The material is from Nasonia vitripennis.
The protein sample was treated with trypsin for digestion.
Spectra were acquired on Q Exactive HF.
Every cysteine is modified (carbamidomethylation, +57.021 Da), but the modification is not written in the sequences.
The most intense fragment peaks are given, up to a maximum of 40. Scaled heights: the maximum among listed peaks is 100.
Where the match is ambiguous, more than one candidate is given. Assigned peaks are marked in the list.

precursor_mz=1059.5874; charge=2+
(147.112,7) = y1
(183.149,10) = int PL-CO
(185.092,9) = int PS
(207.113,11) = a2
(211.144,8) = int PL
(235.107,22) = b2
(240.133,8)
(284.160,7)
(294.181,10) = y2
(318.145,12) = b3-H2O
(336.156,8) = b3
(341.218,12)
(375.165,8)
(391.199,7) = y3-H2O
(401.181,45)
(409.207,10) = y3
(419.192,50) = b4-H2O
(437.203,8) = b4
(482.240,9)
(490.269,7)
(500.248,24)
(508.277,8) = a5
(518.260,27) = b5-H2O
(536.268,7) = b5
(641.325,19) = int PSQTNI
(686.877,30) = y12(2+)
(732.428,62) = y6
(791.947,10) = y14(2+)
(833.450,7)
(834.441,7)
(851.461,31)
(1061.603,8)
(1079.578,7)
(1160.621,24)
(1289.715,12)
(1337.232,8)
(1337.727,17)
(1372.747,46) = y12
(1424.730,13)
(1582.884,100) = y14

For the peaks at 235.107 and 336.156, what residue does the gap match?
The gap comes to 101.049. The residue that fits is threonine (T), residue mass 101.048.

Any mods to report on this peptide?
No reportable modification.

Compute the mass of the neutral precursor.
2117.160 Da, from (m/z − 1.00728) × 2.

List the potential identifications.
SFTTVPLPSQTNIPIIDFK
Assignment confidence: probable, 90%